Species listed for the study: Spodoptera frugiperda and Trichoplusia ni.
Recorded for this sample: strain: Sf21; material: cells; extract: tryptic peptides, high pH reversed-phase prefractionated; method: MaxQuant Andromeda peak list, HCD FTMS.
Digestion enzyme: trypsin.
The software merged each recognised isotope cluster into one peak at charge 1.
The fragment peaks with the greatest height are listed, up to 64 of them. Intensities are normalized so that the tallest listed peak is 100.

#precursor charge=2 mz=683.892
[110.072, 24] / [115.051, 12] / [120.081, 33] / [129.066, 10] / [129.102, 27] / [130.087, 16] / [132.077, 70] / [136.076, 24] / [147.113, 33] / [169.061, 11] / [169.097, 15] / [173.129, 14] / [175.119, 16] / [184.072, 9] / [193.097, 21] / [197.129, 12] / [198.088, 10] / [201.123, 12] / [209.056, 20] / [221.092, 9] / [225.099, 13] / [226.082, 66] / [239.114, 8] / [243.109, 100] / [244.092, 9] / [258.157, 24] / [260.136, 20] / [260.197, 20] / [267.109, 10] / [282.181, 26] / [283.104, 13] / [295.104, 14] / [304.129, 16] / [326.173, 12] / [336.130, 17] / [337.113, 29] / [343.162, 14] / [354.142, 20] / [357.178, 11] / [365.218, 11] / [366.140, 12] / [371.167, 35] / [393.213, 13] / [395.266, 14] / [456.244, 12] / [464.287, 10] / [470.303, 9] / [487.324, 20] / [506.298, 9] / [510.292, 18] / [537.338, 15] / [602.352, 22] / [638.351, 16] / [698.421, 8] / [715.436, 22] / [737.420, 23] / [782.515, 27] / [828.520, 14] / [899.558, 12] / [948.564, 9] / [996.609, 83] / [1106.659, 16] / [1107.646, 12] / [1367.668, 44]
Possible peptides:
- NQQPALLDQVLK (very likely)
PTMs: none; Formula: C60H103N17O19; Calculated mass: 1365.7616 Da; Explained intensity: 49%; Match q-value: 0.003; Source protein: Nucleolar complex protein 2 homolog (LOC118272990, A0A9R0D9R8); Location: 315-326; Protein's organism: Spodoptera frugiperda; Residues whose order the peaks leave open: N1-Q2, Q9-V10
Fragment matches: 129.10 y1-H2O, 130.09 y1-NH3, 147.11 y1, 225.10 b2-H2O, 226.08 b2-NH3, 243.11 b2, 260.20 y2, 282.18 int PAL, 343.16 int DQV, 354.14 b3-NH3, 357.18 int LDQ, 371.17 b3, 395.27 int PALL, 456.24 int LDQV, 470.30 y4-NH3, 487.32 y4, 510.29 int PALLD, 602.35 y5, 638.35 int PALLDQ, 715.44 y6, 828.52 y7, 899.56 y8, 996.61 y9, 1106.66 y10-H2O, 1107.65 y10-NH3